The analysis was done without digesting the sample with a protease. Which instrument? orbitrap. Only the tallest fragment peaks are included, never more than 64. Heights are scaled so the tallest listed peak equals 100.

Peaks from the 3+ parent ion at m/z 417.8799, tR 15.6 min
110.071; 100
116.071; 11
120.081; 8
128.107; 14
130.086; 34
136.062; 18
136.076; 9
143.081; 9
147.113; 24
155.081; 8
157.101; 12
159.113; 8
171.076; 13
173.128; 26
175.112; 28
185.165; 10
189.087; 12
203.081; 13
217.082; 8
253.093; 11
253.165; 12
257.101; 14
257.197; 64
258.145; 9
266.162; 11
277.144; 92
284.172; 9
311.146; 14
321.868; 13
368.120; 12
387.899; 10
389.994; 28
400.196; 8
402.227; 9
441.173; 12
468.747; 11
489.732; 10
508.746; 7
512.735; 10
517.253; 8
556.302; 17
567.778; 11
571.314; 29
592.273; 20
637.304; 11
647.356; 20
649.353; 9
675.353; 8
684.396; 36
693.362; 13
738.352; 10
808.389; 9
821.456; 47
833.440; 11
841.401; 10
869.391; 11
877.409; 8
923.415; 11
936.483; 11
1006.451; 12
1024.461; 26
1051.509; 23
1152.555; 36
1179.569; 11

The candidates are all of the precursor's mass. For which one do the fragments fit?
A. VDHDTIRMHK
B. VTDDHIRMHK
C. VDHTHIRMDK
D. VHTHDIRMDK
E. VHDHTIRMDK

Answer: B
b and y ions matched to peaks: 5 for A, 9 for B, 2 for C, 2 for D and 2 for E.

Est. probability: 0.99
Assigned peaks: 110.07 (imm H), 130.09 (y1-NH3), 147.11 (y1), 173.13 (a2), 266.16 (y2-H2O), 284.17 (y2), 368.12 (DDH internal), 468.75 (y7++), 517.25 (y8-H2O++), 567.78 (y9-H2O++), 571.31 (y4), 684.40 (y5), 821.46 (y6), 936.48 (y7), 1051.51 (y8), 1152.56 (y9)